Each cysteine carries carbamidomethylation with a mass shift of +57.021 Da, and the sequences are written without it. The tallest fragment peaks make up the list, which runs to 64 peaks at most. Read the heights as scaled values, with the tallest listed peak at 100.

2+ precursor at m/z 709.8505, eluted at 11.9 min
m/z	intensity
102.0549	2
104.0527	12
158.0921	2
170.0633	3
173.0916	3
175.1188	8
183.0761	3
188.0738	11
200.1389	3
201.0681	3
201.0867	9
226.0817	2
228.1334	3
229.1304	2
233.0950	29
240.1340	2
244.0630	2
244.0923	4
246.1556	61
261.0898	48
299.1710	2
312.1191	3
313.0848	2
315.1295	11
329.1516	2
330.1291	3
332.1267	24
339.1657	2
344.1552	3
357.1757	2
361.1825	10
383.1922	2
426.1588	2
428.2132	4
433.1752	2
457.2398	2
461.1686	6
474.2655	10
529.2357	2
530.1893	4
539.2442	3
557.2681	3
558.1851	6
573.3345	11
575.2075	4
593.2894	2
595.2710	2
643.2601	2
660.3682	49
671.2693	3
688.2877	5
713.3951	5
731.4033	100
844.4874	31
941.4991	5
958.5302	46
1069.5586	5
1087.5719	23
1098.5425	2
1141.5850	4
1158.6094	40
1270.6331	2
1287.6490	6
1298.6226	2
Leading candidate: MEAENLASVIDAR (prob. 99%)
Calculated monoisotopic mass: 1417.6871 Da
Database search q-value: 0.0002
Observed mass: 1417.686 Da
Order not fixed by the main ion series: none
Fragment ions:
m/z 102.05: Imm-E
m/z 104.05: Imm-M
m/z 158.09: y1-NH3
m/z 173.09: int(EA-CO)
m/z 175.12: y1
m/z 183.08: int(EA-H2O)
m/z 200.14: int(NL-CO)
m/z 201.09: int(EA)
m/z 226.08: int(EN-H2O)
m/z 228.13: int(NL)
m/z 229.13: y2-NH3
m/z 233.10: a2
m/z 244.09: int(EN)
m/z 246.16: y2
m/z 261.09: b2
m/z 299.17: int(NLA)
m/z 312.12: int(EAE-H2O)
m/z 315.13: int(AEN)
m/z 330.13: int(EAE)
m/z 332.13: b3
m/z 339.17: int(ENL-H2O)
m/z 344.16: y3-NH3
m/z 357.18: int(ENL)
m/z 361.18: y3
m/z 428.21: int(AENL)
m/z 433.18: a4
m/z 457.24: y4-NH3
m/z 461.17: b4
m/z 474.27: y4
m/z 558.19: b5-NH3
m/z 573.33: y5
m/z 575.21: b5
m/z 660.37: y6
m/z 671.27: b6-NH3
m/z 713.40: y7-H2O
m/z 731.40: y7
m/z 844.49: y8
m/z 941.50: y9-NH3
m/z 958.53: y9
m/z 1069.56: y10-H2O
m/z 1087.57: y10
m/z 1141.59: y11-NH3
m/z 1158.61: y11
m/z 1270.63: y12-NH3
m/z 1287.65: y12

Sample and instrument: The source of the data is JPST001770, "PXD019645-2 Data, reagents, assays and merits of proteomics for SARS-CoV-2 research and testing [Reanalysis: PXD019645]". Proteins were digested with trypsin. Spectra from Orbitrap Fusion Lumos.